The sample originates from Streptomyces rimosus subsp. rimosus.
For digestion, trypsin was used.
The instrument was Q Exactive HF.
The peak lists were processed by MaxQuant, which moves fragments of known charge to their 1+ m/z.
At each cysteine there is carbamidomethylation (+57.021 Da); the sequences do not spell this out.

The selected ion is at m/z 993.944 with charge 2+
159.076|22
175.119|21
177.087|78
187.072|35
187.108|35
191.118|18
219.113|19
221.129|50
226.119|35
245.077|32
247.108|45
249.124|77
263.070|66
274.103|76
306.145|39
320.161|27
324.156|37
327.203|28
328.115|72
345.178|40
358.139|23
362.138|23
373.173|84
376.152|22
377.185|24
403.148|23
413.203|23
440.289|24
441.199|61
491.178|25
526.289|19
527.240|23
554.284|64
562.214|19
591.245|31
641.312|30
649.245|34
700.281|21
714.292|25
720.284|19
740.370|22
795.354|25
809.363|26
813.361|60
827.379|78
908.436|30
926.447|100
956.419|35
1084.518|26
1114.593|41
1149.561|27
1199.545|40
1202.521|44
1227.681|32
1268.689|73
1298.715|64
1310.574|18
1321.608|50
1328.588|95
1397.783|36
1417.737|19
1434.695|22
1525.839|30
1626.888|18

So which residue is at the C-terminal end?
G (glycine).

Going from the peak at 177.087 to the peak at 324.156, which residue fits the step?
The residue mass of phenylalanine (F) is 147.068, which matches the gap of 147.069.

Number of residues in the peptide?
The peptide has 19 residues.

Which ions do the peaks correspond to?
177.087 y2
324.156 y3
187.108 b2
373.173 b4
700.281 b7
813.361 b8
926.447 b9
1084.518 b11
1199.545 b12
1328.588 b13
159.076 y2-18
306.145 y3-18
377.185 y4-18
226.119 b3-18
795.354 b8-18
908.436 b9-18
1310.574 b13-18
345.178 a4
274.103 internal SGE
320.161 internal TAF
328.115 internal PDD
403.148 internal SADE
441.199 internal PDDL
554.284 internal PDDLL
641.312 internal PDDLLS

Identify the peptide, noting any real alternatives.
1. VSGEPDDLLSADEYTAFTG - firm, 99%

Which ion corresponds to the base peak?
m/z 926.447 is identified as b9, representing the first 9 residues (VSGEPDDLL), charge 1+.

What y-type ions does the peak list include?
y2 and y3.

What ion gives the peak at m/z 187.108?
m/z 187.108 represents b2, namely the first 2 residues (VS), charge 1+.

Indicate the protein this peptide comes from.
Glycine cleavage system H protein (gcvH1, A0ABY3YYD9), residues 106 to 124.